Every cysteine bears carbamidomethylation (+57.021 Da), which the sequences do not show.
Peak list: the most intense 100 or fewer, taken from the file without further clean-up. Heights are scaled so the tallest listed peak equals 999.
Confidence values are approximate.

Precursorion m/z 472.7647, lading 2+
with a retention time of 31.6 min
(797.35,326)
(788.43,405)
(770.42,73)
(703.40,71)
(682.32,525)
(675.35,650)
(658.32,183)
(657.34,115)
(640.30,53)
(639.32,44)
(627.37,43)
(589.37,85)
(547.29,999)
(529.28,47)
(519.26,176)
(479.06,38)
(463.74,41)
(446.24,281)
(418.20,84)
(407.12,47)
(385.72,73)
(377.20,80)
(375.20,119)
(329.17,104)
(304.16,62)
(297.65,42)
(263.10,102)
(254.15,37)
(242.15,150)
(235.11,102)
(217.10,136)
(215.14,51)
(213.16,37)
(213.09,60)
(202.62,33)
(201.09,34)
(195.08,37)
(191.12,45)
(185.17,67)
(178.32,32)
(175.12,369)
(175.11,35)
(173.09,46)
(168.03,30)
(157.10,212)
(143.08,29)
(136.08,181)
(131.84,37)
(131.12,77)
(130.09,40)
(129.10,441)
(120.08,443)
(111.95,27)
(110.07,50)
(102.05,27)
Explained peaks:
175.12	y1
304.16	y2
375.20	y3
446.24	y4
547.29	y5
675.35	y6
788.43	y7
157.10	b2
529.28	y5-H2O
657.34	y6-H2O
658.32	y6-NH3
329.17	y6-H2O++
770.42	y7-H2O
385.72	y7-H2O++
129.10	a2
143.08	int AA
173.09	int TA
185.17	int VL-CO
201.09	int AE
213.16	int VL
242.15	int LQ
102.05	imm E
Leading candidate: GVLQTAAER (secure, 99%)
Chemical formula: C39H69N13O14
Error: +6.5 ppm
Intensity explained: 58%
Bonds covered: 7 of 8
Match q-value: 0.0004
Protein's organism: Homo sapiens

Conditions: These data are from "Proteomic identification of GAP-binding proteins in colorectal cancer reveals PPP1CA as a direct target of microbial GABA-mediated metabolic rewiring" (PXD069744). Taxon: Homo sapiens. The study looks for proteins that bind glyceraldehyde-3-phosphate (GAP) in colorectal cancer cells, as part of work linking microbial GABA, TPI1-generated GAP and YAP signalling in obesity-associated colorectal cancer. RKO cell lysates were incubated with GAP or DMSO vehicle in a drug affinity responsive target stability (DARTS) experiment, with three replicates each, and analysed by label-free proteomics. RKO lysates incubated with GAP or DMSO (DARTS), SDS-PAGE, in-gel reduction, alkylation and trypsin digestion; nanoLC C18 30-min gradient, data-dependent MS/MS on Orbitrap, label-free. The sample: strain: RKO; material: cell lysate; health: colorectal cancer; treatment: vehicle (DMSO). Protein digestion was performed with trypsin. Fragmentation by HCD; spectra measured on Orbitrap Fusion Lumos.